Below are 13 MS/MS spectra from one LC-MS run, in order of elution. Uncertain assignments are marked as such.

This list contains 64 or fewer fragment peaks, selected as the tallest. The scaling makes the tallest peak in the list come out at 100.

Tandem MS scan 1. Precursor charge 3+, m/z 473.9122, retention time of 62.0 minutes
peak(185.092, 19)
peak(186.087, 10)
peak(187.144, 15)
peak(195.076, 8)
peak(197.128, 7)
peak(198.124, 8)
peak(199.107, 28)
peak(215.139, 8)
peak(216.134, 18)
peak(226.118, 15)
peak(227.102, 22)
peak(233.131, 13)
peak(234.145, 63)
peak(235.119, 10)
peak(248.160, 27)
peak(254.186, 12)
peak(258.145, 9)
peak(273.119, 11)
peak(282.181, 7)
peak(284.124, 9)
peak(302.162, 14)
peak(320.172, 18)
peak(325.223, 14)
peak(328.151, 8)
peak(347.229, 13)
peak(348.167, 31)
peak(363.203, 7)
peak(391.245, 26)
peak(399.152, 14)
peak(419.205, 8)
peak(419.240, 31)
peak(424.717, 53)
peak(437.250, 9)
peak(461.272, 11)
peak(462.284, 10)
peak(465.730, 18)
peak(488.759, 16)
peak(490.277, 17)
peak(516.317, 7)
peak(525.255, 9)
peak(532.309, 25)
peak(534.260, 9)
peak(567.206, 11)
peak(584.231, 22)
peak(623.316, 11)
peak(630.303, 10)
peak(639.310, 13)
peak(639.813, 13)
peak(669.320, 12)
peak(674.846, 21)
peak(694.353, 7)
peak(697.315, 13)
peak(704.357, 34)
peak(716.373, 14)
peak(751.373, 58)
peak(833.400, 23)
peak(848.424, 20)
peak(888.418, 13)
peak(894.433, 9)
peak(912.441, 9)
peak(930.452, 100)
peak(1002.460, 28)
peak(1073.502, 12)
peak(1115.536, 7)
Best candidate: AVS(-h2o)IHPEGDANISK (0.75)
Marked peaks: 234.15 (y_2), 347.23 (y_3), 461.27 (y_4), 532.31 (y_5), 704.36 (y_7), 833.40 (y_8), 930.45 (y_9), 465.73 (y_9^2), 534.26 (y_10^2), 674.85 (y_13^2), 490.28 (b_5), 716.37 (b_7), 888.42 (b_9), 1073.50 (b_11), 216.13 (y_2-H2O), 258.15 (y_5-NH3^2), 630.30 (y_6-NH3), 912.44 (y_9-H2O), 525.26 (y_10-H2O^2), 462.28 (a_5), 282.18 (internal-VS(-h2o)I), 284.12 (internal-PEG), 302.16 (internal-S(-h2o)IH-H2O), 320.17 (internal-S(-h2o)IH), 399.15 (internal-PEGD), 419.24 (internal-VS(-h2o)IH), 584.23 (internal-PEGDAN)

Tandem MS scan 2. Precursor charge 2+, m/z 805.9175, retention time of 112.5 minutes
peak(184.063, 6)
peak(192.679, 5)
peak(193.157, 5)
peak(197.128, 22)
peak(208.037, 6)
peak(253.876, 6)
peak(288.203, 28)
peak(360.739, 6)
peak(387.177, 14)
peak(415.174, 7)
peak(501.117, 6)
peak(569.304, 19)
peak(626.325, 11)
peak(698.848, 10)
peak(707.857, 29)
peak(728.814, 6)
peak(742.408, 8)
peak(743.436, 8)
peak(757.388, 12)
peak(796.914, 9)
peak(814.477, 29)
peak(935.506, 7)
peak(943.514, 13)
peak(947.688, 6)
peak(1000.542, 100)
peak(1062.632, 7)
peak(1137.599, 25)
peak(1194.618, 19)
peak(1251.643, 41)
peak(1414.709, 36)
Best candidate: PVYGGHGEALNVELR (0.99)
Mods: none | Theoretical neutral mass: 1609.8213 Da | Error: -0.5 ppm | Bond coverage: 10 of 14
Marked peaks: 288.20 (y_2), 743.44 (y_6), 814.48 (y_7), 943.51 (y_8), 1000.54 (y_9), 1137.60 (y_10), 569.30 (y_10^2), 1194.62 (y_11), 1251.64 (y_12), 626.33 (y_12^2), 1414.71 (y_13), 707.86 (y_13^2), 757.39 (y_14^2), 197.13 (b_2), 698.85 (y_13-H2O^2), 796.91 (precursor-H2O^2), 415.17 (internal-YGGH)

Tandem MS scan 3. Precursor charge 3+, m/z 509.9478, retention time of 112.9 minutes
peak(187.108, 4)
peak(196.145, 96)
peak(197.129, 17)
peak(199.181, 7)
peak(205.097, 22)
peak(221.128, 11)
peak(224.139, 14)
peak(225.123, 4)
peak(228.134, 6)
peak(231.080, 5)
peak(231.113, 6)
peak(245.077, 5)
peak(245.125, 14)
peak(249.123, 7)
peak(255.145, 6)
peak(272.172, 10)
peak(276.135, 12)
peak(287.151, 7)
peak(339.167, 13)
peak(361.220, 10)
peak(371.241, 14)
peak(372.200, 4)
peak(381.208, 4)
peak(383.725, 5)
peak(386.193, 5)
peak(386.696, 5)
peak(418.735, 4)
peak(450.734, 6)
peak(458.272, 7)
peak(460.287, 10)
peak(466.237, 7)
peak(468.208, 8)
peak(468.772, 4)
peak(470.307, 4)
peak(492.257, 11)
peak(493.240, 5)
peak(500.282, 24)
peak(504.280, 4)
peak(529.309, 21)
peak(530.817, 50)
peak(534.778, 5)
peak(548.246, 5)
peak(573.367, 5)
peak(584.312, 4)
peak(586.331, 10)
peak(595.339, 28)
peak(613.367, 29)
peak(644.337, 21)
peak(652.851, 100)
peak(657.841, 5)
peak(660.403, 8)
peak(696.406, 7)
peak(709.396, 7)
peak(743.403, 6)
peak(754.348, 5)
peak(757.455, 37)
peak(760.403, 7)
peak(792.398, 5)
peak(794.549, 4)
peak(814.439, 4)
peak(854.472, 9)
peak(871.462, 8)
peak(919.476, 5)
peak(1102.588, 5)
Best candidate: unassigned

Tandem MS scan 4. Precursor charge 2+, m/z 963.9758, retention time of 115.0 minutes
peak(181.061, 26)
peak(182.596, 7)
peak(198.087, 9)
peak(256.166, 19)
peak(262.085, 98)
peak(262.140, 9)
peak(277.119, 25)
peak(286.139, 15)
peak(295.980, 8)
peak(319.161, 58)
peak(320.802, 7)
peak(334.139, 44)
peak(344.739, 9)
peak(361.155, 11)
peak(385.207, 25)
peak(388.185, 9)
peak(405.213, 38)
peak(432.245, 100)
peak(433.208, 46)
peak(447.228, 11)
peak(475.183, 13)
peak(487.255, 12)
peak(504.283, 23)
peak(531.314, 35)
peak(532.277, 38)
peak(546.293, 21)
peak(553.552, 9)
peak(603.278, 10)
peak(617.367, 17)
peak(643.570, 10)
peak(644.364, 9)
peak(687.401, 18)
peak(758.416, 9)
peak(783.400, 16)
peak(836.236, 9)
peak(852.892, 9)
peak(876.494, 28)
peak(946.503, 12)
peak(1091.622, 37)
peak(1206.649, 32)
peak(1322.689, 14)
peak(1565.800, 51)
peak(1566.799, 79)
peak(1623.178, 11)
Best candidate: NM(ox)VPFDDKSPFVTSGIR picked at isotope +1 (0.85)
Mods: oxidation on M2 | Theoretical neutral mass: 1924.9353 Da | Bond coverage: 5 of 16
Marked peaks: 876.49 (y_8), 1091.62 (y_10), 1206.65 (y_11), 1565.80 (y_14), 783.40 (y_14^2), 262.09 (b_2), 361.16 (b_3), 946.50 (y_9-NH3), 198.09 (b_2-CH4SO), 475.18 (internal-PFDD), 532.28 (internal-PFVTS), 603.28 (internal-PFDDK), 1566.80 (y_14 isotope)

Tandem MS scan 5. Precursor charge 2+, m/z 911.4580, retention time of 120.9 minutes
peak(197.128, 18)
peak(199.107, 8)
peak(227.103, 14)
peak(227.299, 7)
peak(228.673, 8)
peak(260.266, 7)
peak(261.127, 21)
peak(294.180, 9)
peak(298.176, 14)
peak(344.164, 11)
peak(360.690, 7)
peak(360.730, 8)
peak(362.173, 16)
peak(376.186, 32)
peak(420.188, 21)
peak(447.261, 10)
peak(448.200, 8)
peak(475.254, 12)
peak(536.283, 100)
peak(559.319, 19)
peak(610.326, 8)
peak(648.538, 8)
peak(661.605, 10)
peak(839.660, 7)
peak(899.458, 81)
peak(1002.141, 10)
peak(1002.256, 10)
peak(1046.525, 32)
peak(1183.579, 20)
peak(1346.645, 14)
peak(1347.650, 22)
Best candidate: M(ox)LTIYHFPQDEAALR picked at isotope +1 (0.99)
Mods: oxidation on M1 | Theoretical neutral mass: 1819.8927 Da | Bond coverage: 7 of 14
Marked peaks: 559.32 (y_5), 899.46 (y_8), 1046.53 (y_9), 1183.58 (y_10), 1346.65 (y_11), 261.13 (b_2), 362.17 (b_3), 475.25 (b_4), 197.13 (b_2-CH4SO), 298.18 (b_3-CH4SO), 344.16 (b_3-H2O), 447.26 (a_4), 448.20 (internal-YHF), 1347.65 (y_11 isotope)

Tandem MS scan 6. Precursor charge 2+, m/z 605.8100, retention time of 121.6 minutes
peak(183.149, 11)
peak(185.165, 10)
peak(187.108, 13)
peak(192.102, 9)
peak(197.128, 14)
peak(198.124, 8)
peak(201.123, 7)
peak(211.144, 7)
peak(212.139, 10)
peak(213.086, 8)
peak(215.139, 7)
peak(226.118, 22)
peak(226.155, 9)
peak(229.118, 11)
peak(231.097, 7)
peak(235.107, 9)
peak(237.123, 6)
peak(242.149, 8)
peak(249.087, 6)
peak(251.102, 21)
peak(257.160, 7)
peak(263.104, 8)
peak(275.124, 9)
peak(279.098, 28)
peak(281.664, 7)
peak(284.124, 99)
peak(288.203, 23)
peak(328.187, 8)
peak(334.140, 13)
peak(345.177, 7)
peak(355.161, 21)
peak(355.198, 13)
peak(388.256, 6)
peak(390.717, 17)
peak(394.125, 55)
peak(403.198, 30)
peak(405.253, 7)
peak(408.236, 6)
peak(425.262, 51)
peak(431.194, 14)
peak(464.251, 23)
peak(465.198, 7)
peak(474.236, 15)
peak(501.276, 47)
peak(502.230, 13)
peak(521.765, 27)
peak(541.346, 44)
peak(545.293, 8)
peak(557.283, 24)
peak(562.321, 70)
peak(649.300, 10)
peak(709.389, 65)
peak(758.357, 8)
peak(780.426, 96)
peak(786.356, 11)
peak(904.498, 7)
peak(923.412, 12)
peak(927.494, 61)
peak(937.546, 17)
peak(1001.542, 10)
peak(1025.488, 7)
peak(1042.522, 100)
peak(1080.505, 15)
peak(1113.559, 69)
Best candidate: PADFAFHHLR (0.99)
Mods: none | Theoretical neutral mass: 1209.6043 Da | Error: +0.9 ppm | Bond coverage: 8 of 9
Marked peaks: 288.20 (y_2), 425.26 (y_3), 562.32 (y_4), 709.39 (y_5), 355.20 (y_5^2), 780.43 (y_6), 390.72 (y_6^2), 927.49 (y_7), 464.25 (y_7^2), 1042.52 (y_8), 521.77 (y_8^2), 1113.56 (y_9), 557.28 (y_9^2), 284.12 (b_3), 431.19 (b_4), 502.23 (b_5), 649.30 (b_6), 786.36 (b_7), 923.41 (b_8), 408.24 (y_3-NH3), 545.29 (y_4-NH3), 1025.49 (y_8-NH3), 403.20 (a_4), 474.24 (a_5), 758.36 (a_7), 235.11 (internal-DF-CO), 263.10 (internal-DF), 275.12 (internal-HH), 334.14 (internal-ADF)

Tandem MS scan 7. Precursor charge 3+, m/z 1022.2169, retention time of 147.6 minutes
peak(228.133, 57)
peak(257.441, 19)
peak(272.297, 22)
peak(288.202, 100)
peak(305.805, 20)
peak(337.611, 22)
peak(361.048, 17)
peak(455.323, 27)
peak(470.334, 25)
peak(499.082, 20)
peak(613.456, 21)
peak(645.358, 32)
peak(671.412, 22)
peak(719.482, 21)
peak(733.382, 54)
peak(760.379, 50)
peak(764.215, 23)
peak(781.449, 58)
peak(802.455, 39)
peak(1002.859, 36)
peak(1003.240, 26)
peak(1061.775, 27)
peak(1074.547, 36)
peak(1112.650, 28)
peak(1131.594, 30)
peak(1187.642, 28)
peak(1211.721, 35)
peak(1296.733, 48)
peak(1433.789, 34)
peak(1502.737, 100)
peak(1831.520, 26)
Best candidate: INIYAARPGAIVGHKGEEINNLSQELTR picked at isotope +1 (0.90)
Mods: none | Theoretical neutral mass: 3062.6261 Da | Bond coverage: 8 of 27
Marked peaks: 733.38 (y_6), 1074.55 (y_9), 1187.64 (y_10), 1502.74 (y_13), 1131.59 (y_21^2), 228.13 (b_2), 802.46 (b_7), 1296.73 (b_13), 1433.79 (b_14), 781.45 (b_15^2)

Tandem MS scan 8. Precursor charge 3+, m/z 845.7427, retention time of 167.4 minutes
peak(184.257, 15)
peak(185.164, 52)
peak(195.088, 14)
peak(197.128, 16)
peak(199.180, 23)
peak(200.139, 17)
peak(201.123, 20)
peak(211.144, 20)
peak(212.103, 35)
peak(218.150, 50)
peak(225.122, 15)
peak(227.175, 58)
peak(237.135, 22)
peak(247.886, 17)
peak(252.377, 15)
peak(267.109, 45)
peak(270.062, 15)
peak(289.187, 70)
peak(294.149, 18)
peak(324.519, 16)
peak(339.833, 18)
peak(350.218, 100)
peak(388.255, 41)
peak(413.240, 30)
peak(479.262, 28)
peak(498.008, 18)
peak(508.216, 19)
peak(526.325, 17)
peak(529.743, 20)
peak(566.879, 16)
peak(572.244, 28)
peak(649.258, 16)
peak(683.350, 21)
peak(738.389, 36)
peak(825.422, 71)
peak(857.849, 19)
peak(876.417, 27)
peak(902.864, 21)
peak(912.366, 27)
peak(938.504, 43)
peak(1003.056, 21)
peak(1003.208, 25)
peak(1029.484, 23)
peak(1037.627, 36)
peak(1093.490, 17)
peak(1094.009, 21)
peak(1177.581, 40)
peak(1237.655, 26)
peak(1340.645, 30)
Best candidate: IVHEGFTPNEAYEYFNTLVAAK + a sodium ion in place of a proton (+21.982 Da) (site open) (0.40)
Marked peaks: 218.15 (y_2), 289.19 (y_3), 388.26 (y_4), 1177.58 (y_10), 1340.65 (y_11), 876.42 (y_15^2), 350.22 (b_3), 479.26 (b_4), 683.35 (b_6), 200.14 (y_2-H2O), 201.12 (y_2-NH3), 185.16 (a_2)

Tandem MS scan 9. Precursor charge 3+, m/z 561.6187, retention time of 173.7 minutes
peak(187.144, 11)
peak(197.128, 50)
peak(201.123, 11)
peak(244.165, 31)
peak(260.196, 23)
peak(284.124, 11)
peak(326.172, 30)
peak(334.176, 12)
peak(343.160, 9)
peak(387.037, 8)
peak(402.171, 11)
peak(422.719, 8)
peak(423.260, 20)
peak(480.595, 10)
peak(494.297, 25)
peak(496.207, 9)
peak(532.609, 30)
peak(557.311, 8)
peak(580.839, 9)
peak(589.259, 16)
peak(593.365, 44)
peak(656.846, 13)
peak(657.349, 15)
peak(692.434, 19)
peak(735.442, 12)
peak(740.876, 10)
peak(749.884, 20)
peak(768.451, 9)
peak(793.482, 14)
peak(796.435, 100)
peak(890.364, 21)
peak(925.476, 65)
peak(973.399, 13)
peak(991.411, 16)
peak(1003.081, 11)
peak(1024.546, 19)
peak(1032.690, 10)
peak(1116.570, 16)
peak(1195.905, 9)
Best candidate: SPGEPVWDTVVAYLK plus a sodium ion in place of a proton (+21.982 Da), site not determined (0.90)
Marked peaks: 260.20 (y_2), 423.26 (y_3), 494.30 (y_4), 593.37 (y_5), 692.43 (y_6), 793.48 (y_7), 1116.57 (y_9), 656.85 (y_11^2), 749.88 (y_13^2), 532.61 (y_14^3), 890.36 (b_8), 991.41 (b_9), 740.88 (y_13-H2O^2), 973.40 (b_9-H2O), 284.12 (internal-PGE), 326.17 (internal-EPV), 334.18 (internal-VAY), 657.35 (y_11^2 isotope)

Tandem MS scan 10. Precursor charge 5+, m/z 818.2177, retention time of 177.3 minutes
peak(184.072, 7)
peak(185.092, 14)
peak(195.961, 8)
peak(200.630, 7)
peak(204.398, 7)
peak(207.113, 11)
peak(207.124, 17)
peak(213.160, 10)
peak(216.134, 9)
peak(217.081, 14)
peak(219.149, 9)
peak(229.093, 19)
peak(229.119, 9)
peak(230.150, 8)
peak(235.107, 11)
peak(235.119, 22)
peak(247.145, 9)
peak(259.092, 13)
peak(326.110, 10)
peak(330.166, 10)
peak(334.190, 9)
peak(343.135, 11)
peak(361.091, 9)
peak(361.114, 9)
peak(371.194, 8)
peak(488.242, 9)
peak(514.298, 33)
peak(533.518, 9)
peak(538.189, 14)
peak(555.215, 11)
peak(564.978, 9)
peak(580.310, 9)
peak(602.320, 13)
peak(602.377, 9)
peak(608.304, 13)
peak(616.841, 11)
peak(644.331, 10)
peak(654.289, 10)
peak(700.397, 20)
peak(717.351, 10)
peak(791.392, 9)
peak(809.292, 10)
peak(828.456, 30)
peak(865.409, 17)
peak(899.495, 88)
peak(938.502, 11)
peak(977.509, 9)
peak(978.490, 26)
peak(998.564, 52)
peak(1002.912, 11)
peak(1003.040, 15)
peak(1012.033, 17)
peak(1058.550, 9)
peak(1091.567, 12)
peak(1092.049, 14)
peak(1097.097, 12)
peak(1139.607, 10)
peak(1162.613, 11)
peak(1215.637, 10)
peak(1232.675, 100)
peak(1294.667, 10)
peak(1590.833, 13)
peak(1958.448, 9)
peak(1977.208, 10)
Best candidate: ETNNNVLLDEHIEQIMAVFASKEEVPHVAQSVPLER picked at isotope +1 (0.90)
Mods: none | Theoretical neutral mass: 4085.0528 Da | Bond coverage: 11 of 35
Marked peaks: 514.30 (y_4), 700.40 (y_6), 828.46 (y_7), 899.50 (y_8), 998.56 (y_9), 1232.68 (y_11), 616.84 (y_11^2), 602.32 (y_16^3), 938.50 (y_17^2), 1012.03 (y_18^2), 1097.10 (y_20^2), 1162.61 (y_21^2), 1215.64 (y_11-NH3), 555.22 (b_5-H2O), 654.29 (b_6-H2O), 207.12 (internal-PH-CO), 213.16 (internal-VL), 216.13 (internal-SK), 219.15 (internal-VF-CO), 229.09 (internal-NN), 229.12 (internal-LD), 235.12 (internal-PH), 247.15 (internal-VF), 259.09 (internal-EE), 334.19 (internal-VPH), 343.14 (internal-NNN), 371.19 (internal-IEQ)

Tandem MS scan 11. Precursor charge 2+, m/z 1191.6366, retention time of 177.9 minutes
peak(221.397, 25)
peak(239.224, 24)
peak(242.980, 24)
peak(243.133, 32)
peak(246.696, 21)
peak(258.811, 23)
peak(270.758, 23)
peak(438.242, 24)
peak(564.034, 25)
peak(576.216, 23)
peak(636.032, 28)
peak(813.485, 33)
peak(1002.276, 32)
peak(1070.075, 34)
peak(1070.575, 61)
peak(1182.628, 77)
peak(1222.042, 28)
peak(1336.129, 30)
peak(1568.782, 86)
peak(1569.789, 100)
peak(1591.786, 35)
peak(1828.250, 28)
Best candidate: IESTIIRPNGFFSEIGQFVAR picked at isotope +1 (0.60)
Marked peaks: 1568.78 (y_14), 1070.08 (y_19^2), 243.13 (b_2), 813.49 (b_7), 1591.79 (b_14), 1182.63 (precursor-NH3^2), 1070.58 (y_19^2 isotope), 1569.79 (y_14 isotope)

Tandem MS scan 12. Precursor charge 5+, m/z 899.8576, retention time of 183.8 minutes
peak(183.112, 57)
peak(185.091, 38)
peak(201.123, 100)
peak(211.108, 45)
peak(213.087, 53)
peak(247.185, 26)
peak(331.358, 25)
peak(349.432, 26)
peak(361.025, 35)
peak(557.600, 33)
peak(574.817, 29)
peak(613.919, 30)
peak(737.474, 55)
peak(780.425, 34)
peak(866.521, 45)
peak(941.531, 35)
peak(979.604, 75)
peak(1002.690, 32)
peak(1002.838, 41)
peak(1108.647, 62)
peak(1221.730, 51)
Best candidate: EVDPDGIM(ox)NPGKLEDYEALNHIFTPSFNLLELEAHILKR picked at isotope +1 (0.20) or EVDPDGIM(ox)NPGKLEDYEALNHIFTPSFN(deam)LLELEAHILKR (0.20) or EVDPDGIM(ox)N(deam)PGKLEDYEALNHIFTPSFNLLELEAHILKR (0.05) or EVDPDGIM(ox)NPGKLEDYEALN(deam)HIFTPSFNLLELEAHILKR (0.05)
A deamidated peptide is hard to tell from a heavier isotope of the unmodified one.
Marked peaks under the best match: 737.47 (y_6), 866.52 (y_7), 979.60 (y_8), 1108.65 (y_9), 1221.73 (y_10), 211.11 (b_2-H2O), 201.12 (a_2), 185.09 (internal-PS), 213.09 (internal-DP)

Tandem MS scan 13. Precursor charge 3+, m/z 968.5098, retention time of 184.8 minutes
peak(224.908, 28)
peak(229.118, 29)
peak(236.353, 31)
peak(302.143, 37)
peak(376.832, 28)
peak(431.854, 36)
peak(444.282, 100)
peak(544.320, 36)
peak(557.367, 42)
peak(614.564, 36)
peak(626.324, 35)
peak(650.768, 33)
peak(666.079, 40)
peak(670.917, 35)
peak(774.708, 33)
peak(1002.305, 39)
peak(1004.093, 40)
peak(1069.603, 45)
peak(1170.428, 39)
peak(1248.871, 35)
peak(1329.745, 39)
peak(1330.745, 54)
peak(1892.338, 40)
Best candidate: ADSPGRPLQYGTTEVFLDLFHLPSLK picked at isotope +2 (0.60)
Marked peaks: 444.28 (y_4), 557.37 (y_5), 1069.60 (y_9), 1329.75 (y_11), 1330.75 (y_11 isotope)

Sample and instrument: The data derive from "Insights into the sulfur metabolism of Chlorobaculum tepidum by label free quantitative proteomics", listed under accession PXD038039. In terms of species, the sample is from Chlorobaculum tepidum TLS. The sample: material: whole cell lysate; time: 40 hours post incubation. Digestion of the proteins employed trypsin. Fragmentation technique: HCD.